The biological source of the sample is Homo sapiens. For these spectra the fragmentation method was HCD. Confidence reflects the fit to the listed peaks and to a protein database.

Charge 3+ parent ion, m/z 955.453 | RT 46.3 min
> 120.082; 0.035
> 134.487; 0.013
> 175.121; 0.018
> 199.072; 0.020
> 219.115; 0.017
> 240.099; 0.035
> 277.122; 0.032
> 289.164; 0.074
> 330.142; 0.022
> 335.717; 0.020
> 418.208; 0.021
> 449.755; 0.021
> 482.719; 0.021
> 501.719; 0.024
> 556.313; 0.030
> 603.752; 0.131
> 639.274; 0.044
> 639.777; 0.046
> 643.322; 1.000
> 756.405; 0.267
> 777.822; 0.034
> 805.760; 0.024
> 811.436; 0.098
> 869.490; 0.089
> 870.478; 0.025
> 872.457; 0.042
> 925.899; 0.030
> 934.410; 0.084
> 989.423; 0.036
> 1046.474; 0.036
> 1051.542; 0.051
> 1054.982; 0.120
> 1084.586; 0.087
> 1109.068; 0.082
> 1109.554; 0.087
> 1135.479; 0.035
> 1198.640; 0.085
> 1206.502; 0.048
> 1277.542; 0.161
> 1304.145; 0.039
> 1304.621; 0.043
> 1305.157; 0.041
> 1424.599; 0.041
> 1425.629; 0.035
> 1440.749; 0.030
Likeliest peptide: REQSSSEDTDAAFELNSQLLPQENR (99%)
Mods: none
Explained intensity: 76%
Bond coverage: 12 of 24
Protein match: High affinity 3',5'-cyclic-AMP phosphodiesterase 7A (PDE7A, Q13946)
Organism: Homo sapiens
Neutral mass: 2863.337 Da
Order not fixed by the main ion series: R1-A11, E14-L15, P21-Q22
Labelled peaks:
  175.12 y1+
  289.16 y2+
  418.21 y3+
  643.32 y5+
  756.41 y6+
  869.49 y7+
  1084.59 y9+
  1198.64 y10+
  1440.75 y12+
  1206.50 b11+
  603.75 b11++
  1277.54 b12+
  639.27 b12++
  1424.60 b13+
  934.41 b17++
  1054.98 b19++
  501.72 b9-H2O++
  925.90 b17-NH3++
  989.42 b18-H2O++
  1046.47 b19-NH3++
  219.12 int(AF)
  277.12 int(FE)
  330.14 int(NSQ)
  120.08 immonium F
  639.78 b12++ 13C